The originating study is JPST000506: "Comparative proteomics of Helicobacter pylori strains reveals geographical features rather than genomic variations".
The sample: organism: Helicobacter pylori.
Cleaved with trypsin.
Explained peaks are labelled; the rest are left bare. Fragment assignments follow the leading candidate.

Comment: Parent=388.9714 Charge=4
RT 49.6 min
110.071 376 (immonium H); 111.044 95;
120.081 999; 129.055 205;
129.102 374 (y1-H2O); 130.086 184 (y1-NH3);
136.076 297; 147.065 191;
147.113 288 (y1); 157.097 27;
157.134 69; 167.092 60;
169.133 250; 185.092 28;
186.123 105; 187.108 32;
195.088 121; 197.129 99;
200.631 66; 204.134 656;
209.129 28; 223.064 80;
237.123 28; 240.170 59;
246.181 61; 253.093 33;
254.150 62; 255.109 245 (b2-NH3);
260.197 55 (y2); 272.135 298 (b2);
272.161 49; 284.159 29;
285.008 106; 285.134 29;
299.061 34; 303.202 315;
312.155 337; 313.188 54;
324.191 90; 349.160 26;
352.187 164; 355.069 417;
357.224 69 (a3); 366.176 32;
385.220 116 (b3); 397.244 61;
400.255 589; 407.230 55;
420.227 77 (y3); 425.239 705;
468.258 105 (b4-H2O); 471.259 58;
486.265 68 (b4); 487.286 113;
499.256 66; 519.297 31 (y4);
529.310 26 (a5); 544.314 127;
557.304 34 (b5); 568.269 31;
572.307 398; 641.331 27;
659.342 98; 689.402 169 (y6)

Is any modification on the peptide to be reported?
Yes. Mods: carbamidomethylation on C12.

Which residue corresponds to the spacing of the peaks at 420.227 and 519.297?
That is a gap of 99.070, so it matches valine (V) (residue mass 99.068).

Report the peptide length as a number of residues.
Its length is 14 residues.

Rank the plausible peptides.
DRITALGHGLVC[Carbamidomethyl]LK, probability 99%

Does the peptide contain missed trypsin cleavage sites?
Missed cleavages: 1; C-terminal to R2.

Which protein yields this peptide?
Uncharacterized protein (EGV97_02435, A0A4Y4XCE6, Helicobacter pylori), residues 110 to 123; the same sequence is also encoded elsewhere (other genes: 1).